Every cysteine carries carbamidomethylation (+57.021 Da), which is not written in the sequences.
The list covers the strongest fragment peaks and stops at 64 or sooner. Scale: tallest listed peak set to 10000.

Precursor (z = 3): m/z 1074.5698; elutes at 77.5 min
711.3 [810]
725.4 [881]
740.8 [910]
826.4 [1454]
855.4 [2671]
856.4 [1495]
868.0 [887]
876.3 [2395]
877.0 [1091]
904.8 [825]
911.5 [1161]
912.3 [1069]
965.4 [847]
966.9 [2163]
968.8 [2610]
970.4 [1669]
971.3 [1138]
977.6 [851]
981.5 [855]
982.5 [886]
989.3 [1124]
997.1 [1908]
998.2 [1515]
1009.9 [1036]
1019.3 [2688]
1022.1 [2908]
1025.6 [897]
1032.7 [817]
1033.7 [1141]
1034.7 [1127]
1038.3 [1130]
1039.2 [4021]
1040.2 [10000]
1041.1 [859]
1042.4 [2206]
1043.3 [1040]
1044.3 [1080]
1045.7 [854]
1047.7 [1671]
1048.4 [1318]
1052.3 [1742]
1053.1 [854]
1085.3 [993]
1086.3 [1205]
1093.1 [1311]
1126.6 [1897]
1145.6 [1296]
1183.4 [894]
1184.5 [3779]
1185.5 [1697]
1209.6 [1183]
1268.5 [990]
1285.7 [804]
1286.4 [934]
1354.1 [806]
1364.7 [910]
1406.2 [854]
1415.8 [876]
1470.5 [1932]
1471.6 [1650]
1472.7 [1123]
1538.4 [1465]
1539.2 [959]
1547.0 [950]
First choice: KNIILEEGKEILVGDVGQTVDDPYTTFVK isolated at M+1 [low, 50%]; alternatively KNIILEEGKEILVGDVGQ[+0.9840]TVDDPYTTFVK [very low, 20%]
The extra dalton could be deamidation or an isotope peak.
Annotation for the first candidate: b6 = 711.3; b15(2+) = 826.4; y7 = 855.4; y7 M+1 = 856.4; b16(2+) or b24(3+) = 876.3; y8 = 970.4; y8 M+1 = 971.3; y18(2+) = 977.6; b19(2+) = 1019.3; y9 = 1085.3; y10 = 1184.5; y10 M+1 = 1185.5; y11-NH3 = 1268.5; y11 = 1285.7; y13 = 1470.5; y13 M+1 = 1471.6; y28(2+) = 1547.0

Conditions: The proteins underwent trypsin digestion. Fragmentation technique: CID. Fragment tolerance: 0.5 m/z.